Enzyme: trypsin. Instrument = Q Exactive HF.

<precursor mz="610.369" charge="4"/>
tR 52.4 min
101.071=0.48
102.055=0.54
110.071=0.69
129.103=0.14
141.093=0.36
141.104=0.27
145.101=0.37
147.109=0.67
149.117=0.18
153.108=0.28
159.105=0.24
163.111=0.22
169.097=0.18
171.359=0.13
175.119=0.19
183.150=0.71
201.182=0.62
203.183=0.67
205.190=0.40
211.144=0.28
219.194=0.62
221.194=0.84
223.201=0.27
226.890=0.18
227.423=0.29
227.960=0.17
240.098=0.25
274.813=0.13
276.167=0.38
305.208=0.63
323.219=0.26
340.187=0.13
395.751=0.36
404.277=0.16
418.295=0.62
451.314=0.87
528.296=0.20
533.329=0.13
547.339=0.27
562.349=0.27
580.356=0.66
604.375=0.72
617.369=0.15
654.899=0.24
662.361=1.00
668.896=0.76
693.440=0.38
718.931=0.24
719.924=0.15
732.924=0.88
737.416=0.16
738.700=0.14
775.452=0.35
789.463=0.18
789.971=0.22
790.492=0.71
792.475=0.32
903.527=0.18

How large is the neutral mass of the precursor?
Result 2437.447 Da; calc: (m/z − 1.00728) × 4.

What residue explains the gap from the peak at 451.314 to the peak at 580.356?
With a residue mass of 129.043, glutamate (E) matches the gap of 129.042.

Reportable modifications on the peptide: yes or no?
Affirmative: an iTRAQ 8-plex tag on the N-terminus, an iTRAQ 8-plex tag on K5 and an iTRAQ 8-plex tag on K13.

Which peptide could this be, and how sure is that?
[+304.2054]-LEDLK[+304.2054]EQLAPLEK[+304.2054], probability 99%

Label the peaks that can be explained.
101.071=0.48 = Imm-Q
102.055=0.54 = Imm-E
110.071=0.69 = n/a
129.103=0.14 = n/a
141.093=0.36 = n/a
141.104=0.27 = n/a
145.101=0.37 = n/a
147.109=0.67 = n/a
149.117=0.18 = n/a
153.108=0.28 = n/a
159.105=0.24 = n/a
163.111=0.22 = n/a
169.097=0.18 = n/a
171.359=0.13 = n/a
175.119=0.19 = n/a
183.150=0.71 = n/a
201.182=0.62 = n/a
203.183=0.67 = n/a
205.190=0.40 = n/a
211.144=0.28 = n/a
219.194=0.62 = n/a
221.194=0.84 = n/a
223.201=0.27 = n/a
226.890=0.18 = n/a
227.423=0.29 = n/a
227.960=0.17 = n/a
240.098=0.25 = n/a
274.813=0.13 = n/a
276.167=0.38 = n/a
305.208=0.63 = whole tag
323.219=0.26 = n/a
340.187=0.13 = int(PLE)
395.751=0.36 = y4++
404.277=0.16 = n/a
418.295=0.62 = b1+
451.314=0.87 = y1+
528.296=0.20 = n/a
533.329=0.13 = n/a
547.339=0.27 = b2+
562.349=0.27 = y2-H2O+
580.356=0.66 = y2+
604.375=0.72 = b5++
617.369=0.15 = n/a
654.899=0.24 = n/a
662.361=1.00 = b3+
668.896=0.76 = b6++
693.440=0.38 = y3+
718.931=0.24 = n/a
719.924=0.15 = n/a
732.924=0.88 = b7++
737.416=0.16 = n/a
738.700=0.14 = n/a
775.452=0.35 = b4+
789.463=0.18 = b8++
789.971=0.22 = b8++ iso1
790.492=0.71 = y4+
792.475=0.32 = n/a
903.527=0.18 = n/a

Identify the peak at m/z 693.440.
The m/z 693.440 peak is y3+, meaning the last 3 residues (LEK), charge 1+.

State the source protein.
Calcium uniporter protein (A0A8C2R033), residues 263 to 275 (other genes whose proteins hold it: 8).

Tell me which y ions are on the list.
y1, y2, y3 and y4.

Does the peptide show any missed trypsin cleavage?
1, located after K5.